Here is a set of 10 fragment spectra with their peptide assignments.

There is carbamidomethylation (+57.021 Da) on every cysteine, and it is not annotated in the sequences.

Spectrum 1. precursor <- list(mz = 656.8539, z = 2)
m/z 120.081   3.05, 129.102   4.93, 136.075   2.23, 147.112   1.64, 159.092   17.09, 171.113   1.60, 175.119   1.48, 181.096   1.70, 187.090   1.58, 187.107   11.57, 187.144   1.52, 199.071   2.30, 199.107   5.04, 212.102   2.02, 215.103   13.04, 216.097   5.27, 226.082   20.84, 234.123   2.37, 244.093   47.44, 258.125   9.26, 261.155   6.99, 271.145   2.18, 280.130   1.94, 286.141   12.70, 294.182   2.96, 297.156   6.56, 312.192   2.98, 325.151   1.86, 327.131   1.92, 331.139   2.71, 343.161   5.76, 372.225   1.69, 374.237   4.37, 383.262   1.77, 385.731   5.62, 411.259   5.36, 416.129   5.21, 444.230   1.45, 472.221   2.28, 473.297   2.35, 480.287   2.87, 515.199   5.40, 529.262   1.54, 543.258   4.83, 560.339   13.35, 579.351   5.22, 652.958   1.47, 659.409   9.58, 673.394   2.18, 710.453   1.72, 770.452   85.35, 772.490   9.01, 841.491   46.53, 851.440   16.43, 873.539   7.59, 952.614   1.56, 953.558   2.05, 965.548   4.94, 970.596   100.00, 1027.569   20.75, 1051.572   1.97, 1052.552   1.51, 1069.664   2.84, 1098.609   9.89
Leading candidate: DVAWAPSLGLQR
Estimated probability: 99%
Source protein: Protein SEC13 homolog (LOC113505023, A0A7E5WRE9) | Taxon: Trichoplusia ni | Measured neutral mass: 1311.693 Da | Order not fixed by the main ion series: D1-V2, S7-Q11
Labelled peaks: 770.452 = y7, 841.491 = y8, 1027.569 = y9, 159.092 = immonium W, 215.103 = b2, 286.141 = b3, 187.107 = a2, 1098.609 = y10, 385.731 = y7++, 543.258 = b5, 472.221 = b4, 673.394 = y6, 175.119 = y1

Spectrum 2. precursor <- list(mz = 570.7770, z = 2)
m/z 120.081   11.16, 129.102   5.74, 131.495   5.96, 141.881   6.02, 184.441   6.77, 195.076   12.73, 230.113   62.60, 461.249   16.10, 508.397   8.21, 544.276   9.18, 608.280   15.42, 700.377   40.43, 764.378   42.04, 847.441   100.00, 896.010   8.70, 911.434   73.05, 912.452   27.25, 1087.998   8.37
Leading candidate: TQFGVM(+15.99)SQAR
Estimated probability: 90%
Source protein: Cell division cycle protein 16 homolog (LOC113493433, A0A7E5VG12) | Taxon: Trichoplusia ni | Measured neutral mass: 1139.539 Da | Order not fixed by the main ion series: T1-Q2, G4-V5, S7-R10
Labelled peaks: 847.441 = y8-CH4SO, 911.434 = y8, 230.113 = b2, 764.378 = y7, 700.377 = y7-CH4SO, 461.249 = y4, 608.280 = y5, 120.081 = immonium F

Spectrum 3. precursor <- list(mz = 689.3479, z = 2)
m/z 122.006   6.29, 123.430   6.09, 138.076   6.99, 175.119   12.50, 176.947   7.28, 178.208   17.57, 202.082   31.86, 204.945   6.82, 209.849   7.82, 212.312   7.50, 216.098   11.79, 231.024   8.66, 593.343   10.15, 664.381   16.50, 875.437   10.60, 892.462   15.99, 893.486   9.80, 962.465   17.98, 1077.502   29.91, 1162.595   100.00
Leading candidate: SQGGGVNNASFLAR
Estimated probability: 90%
Source protein: Mitochondrial-processing peptidase subunit beta (LOC113496365, A0A7E5VSV6) | Taxon: Trichoplusia ni | Measured neutral mass: 1376.681 Da | Order not fixed by the main ion series: S1-Q2, G3-V6, S10-A13
Labelled peaks: 1162.595 = y12, 664.381 = y6, 892.462 = y8, 175.119 = y1, 216.098 = b2, 875.437 = y8-NH3, 593.343 = y5

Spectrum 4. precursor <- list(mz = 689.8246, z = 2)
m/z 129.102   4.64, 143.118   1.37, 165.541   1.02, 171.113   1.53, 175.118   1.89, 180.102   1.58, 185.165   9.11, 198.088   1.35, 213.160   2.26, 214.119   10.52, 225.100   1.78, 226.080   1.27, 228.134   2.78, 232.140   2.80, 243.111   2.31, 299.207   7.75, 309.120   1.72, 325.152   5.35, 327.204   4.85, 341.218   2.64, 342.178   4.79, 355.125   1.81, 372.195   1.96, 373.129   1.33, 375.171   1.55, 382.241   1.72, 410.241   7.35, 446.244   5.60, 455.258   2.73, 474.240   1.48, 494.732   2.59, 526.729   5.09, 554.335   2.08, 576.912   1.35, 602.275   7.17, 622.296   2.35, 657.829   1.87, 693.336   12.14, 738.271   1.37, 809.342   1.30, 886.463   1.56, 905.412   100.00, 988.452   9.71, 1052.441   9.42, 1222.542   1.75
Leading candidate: GVGLM(+15.99)PDANFEGR
Estimated probability: 99%
Source protein: Lysosomal-trafficking regulator (LOC113497450, A0A7E5VWT8) | Taxon: Trichoplusia ni | Measured neutral mass: 1377.635 Da | Order not fixed by the main ion series: G1-V2, P6-D7, N9-E11
Labelled peaks: 905.412 = y8, 693.336 = y6, 214.119 = b3, 988.452 = y9-CH4SO, 1052.441 = y9, 299.207 = a4, 410.241 = b5-CH4SO, 446.244 = a5, 526.729 = y9++, 327.204 = b4, 129.102 = a2, 232.140 = y2, 494.732 = y9-CH4SO++, 622.296 = y5, 175.118 = y1, 657.829 = prec-CH4SO++, 1222.542 = y11, 171.113 = GL internal, 474.240 = b5, 143.118 = GL-CO internal

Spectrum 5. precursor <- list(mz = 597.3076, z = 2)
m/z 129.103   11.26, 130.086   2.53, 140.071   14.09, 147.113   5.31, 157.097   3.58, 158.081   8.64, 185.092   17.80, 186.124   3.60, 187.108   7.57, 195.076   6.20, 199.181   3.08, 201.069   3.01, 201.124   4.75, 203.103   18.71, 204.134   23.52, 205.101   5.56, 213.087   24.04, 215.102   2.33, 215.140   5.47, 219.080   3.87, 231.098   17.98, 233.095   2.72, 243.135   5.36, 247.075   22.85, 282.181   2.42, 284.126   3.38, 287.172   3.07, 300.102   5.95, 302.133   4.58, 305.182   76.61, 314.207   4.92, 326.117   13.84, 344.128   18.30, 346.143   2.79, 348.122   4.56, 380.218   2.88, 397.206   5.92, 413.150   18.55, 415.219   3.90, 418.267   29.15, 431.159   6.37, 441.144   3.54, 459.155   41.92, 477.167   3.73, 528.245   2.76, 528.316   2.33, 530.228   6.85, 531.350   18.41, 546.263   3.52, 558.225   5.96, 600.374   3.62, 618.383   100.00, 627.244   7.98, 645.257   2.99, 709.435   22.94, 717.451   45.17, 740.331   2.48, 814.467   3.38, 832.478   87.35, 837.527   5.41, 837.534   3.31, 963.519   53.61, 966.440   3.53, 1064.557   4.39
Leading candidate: ETMDVSLITGK
Estimated probability: 99%
Source protein: 2-(3-amino-3-carboxypropyl)histidine synthase subunit 2 (LOC113496665, A0A7E5VTW6) | Taxon: Trichoplusia ni | Measured neutral mass: 1192.601 Da | Order not fixed by the main ion series: none
Labelled peaks: 618.383 = y6, 832.478 = y8, 305.182 = y3, 963.519 = y9, 717.451 = y7, 459.155 = b4-H2O, 418.267 = y4, 213.087 = b2-H2O, 204.134 = y2, 247.075 = MD internal, 203.103 = a2, 531.350 = y5, 344.128 = b3-H2O, 231.098 = b2, 129.103 = y1-H2O, 187.108 = y2-NH3, 558.225 = b5-H2O, 205.101 = TM-CO internal, 215.140 = IT internal, 147.113 = y1, 314.207 = SLI internal, 201.124 = SL internal, 302.133 = DVS internal, 348.122 = TMD internal, 1064.557 = y10, 415.219 = DVSL internal, 219.080 = MD-CO internal, 477.167 = b4, 600.374 = y6-H2O, 186.124 = y2-H2O, 814.467 = y8-H2O, 284.126 = DVS-H2O internal, 287.172 = y3-H2O, 645.257 = b6-H2O, 346.143 = MDV internal, 233.095 = TM internal, 130.086 = y1-NH3, 215.102 = DV internal

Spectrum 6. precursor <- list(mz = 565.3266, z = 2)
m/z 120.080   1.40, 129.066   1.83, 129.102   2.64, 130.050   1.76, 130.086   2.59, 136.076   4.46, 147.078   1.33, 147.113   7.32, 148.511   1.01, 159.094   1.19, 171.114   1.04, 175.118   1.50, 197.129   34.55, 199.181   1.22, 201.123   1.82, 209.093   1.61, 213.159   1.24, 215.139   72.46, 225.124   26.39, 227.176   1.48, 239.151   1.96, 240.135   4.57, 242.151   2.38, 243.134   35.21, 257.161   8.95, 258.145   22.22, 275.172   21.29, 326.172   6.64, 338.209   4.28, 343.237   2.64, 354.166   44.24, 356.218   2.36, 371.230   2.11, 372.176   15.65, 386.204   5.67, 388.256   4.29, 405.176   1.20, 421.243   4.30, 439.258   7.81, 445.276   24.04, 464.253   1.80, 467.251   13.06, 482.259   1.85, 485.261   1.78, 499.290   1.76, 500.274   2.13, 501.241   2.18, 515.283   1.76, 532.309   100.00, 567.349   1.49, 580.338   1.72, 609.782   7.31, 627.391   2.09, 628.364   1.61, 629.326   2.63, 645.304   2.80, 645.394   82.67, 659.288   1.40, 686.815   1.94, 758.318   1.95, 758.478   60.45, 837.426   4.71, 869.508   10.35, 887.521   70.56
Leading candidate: ELELLSGIQK
Estimated probability: 99%
Source protein: Probable prefoldin subunit 6 (LOC113505957, A0A7E5WVT9) | Taxon: Trichoplusia ni | Measured neutral mass: 1128.639 Da | Order not fixed by the main ion series: E1-L2
Labelled peaks: 532.309 = y5, 645.394 = y6, 215.139 = a2, 887.521 = y8, 758.478 = y7, 354.166 = b3-H2O, 243.134 = b2, 225.124 = b2-H2O, 445.276 = y4, 258.145 = y2-NH3, 275.172 = y2, 372.176 = b3, 467.251 = b4-H2O, 869.508 = y8-H2O, 257.161 = y2-H2O, 147.113 = y1, 386.204 = SGIQ internal, 388.256 = y3, 338.209 = LEL-H2O internal, 129.102 = y1-H2O, 130.086 = y1-NH3, 242.151 = IQ internal, 356.218 = LEL internal, 371.230 = y3-NH3, 201.123 = LS internal, 485.261 = b4, 515.283 = y5-NH3, 580.338 = b5-H2O, 628.364 = y6-NH3, 227.176 = LL internal, 199.181 = LL-CO internal, 171.114 = GI internal

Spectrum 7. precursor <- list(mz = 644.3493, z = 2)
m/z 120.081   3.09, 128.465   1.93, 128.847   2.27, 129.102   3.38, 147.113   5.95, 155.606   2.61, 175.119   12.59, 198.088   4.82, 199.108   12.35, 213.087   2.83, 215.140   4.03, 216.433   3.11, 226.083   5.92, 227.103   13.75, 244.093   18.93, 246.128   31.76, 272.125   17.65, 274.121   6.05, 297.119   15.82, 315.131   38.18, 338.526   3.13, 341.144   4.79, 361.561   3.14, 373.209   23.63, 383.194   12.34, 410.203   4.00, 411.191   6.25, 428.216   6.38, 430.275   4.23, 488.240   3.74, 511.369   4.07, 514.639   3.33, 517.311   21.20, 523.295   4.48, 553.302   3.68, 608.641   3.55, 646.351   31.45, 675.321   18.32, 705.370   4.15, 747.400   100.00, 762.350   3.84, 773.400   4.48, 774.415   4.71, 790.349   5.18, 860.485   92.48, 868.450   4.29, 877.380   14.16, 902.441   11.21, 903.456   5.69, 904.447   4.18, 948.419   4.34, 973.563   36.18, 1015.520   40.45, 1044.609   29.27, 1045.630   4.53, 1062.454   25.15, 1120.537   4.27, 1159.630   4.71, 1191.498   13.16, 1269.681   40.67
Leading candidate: QDALLTESAALR
Estimated probability: 99%
Source protein: Extended synaptotagmin-2-A isoform X1 (LOC113492714, A0A7E5VCV0) | Taxon: Trichoplusia ni | Measured neutral mass: 1286.684 Da | Order not fixed by the main ion series: A9-L11
Labelled peaks: 747.400 = y7, 860.485 = y8, 315.131 = b3, 973.563 = y9, 646.351 = y6, 1044.609 = y10, 517.311 = y5, 244.093 = b2, 297.119 = b3-H2O, 175.119 = y1, 428.216 = b4, 411.191 = b4-NH3, 226.083 = b2-H2O, 1159.630 = y11, 523.295 = b5-H2O, 430.275 = y4, 215.140 = LT internal, 410.203 = b4-H2O

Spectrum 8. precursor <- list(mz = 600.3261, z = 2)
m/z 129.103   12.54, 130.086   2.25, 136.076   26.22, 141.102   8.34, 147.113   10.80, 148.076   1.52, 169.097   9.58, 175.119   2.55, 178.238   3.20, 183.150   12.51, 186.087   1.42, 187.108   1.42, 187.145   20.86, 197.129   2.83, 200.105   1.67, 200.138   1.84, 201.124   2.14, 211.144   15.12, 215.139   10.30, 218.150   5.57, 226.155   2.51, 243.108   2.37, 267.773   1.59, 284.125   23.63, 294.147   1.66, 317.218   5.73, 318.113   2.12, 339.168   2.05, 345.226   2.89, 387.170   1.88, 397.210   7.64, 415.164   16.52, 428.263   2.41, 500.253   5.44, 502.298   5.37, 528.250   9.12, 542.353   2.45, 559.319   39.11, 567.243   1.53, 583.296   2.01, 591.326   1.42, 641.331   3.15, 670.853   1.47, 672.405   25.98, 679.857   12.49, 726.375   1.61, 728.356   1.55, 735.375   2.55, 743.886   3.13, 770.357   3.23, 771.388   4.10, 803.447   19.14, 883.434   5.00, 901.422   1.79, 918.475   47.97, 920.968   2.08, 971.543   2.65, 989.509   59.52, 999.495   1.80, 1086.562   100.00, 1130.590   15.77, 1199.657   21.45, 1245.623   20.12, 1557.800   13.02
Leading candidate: LPADMIGGQVAK
Estimated probability: 99%
Measured neutral mass: 1198.638 Da | Order not fixed by the main ion series: G8-Q9
Labelled peaks: 1086.562 = y11, 989.509 = y10, 918.475 = y9, 559.319 = y6, 672.405 = y7, 284.125 = PAD internal, 803.447 = y8, 415.164 = PADM internal, 211.144 = b2, 129.103 = y1-H2O, 183.150 = a2, 147.113 = y1, 169.097 = PA internal, 528.250 = b5, 141.102 = PA-CO internal, 397.210 = b4, 317.218 = y3, 218.150 = y2, 500.253 = a5, 502.298 = y5, 883.434 = b9, 641.331 = b6, 243.108 = GGQ internal, 130.086 = y1-NH3, 201.124 = y2-NH3, 318.113 = ADM internal, 200.138 = y2-H2O, 591.326 = prec-H2O++, 186.087 = GQ internal

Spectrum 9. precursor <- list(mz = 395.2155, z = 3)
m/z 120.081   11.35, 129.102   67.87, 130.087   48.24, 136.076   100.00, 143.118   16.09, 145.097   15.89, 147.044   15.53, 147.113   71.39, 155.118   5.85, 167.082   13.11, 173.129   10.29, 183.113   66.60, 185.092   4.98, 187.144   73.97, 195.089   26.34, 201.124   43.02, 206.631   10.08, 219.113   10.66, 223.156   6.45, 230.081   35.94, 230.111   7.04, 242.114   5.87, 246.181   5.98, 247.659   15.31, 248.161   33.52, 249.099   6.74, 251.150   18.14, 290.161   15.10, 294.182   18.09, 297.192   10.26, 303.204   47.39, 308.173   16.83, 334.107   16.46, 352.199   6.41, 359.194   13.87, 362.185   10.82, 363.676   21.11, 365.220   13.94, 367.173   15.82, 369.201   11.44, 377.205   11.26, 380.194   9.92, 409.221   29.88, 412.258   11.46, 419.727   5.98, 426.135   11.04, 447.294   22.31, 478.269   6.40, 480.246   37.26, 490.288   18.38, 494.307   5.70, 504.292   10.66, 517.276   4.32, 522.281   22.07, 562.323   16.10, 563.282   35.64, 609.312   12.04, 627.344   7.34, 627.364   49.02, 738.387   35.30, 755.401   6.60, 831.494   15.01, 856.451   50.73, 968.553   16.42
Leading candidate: EVVTQHLETK
Estimated probability: 99%
Measured neutral mass: 1182.625 Da | Order not fixed by the main ion series: none
Labelled peaks: 147.113 = y1, 129.102 = y1-H2O, 856.451 = y7, 130.087 = y1-NH3, 201.124 = a2, 738.387 = y6-NH3, 248.161 = y2, 490.288 = y4, 367.173 = TQH internal, 359.194 = y3-H2O, 369.201 = y6-H2O++, 377.205 = y3, 362.185 = HLE-H2O internal, 380.194 = HLE internal, 627.344 = y5, 755.401 = y6, 352.199 = y9+++, 478.269 = y8++, 419.727 = y7-H2O++

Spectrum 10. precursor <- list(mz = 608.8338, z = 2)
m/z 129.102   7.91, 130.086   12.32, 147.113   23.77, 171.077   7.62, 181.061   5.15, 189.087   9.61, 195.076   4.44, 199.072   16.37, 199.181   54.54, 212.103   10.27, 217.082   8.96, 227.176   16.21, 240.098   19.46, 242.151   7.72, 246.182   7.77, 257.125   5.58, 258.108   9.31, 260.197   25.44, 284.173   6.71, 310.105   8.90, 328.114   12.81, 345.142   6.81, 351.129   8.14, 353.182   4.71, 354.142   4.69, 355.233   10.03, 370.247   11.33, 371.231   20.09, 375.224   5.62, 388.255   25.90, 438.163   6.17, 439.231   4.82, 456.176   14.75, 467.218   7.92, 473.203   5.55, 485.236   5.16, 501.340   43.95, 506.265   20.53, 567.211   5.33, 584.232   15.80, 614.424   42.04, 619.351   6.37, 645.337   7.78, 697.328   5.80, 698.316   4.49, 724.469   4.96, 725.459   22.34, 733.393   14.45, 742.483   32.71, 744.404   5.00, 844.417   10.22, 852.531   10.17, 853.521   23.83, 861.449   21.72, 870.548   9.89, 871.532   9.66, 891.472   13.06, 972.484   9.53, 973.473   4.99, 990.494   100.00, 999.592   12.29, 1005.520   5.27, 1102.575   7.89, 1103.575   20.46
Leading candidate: IIEQNIMEVK
Estimated probability: 99%
Measured neutral mass: 1215.653 Da | Order not fixed by the main ion series: none
Labelled peaks: 990.494 = y8, 199.181 = a2, 147.113 = y1, 861.449 = y7, 506.265 = y4, 1103.575 = y9, 227.176 = b2, 733.393 = y6, 130.086 = y1-NH3, 844.417 = y7-NH3, 972.484 = y8-H2O, 129.102 = y1-H2O, 246.182 = y2, 619.351 = y5, 375.224 = y3, 485.236 = IEQN internal, 973.473 = y8-NH3
Probably co-isolated: ESEQQLLQLK (2+), giving 217.082 = b2, 260.197 = y2, 388.255 = y3, 501.340 = y4, 614.424 = y5, 742.483 = y6

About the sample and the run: The study covers Spodoptera frugiperda and Trichoplusia ni. The digest was prepared with trypsin. Fragments with a clear isotope pattern were recalculated as singly charged ions.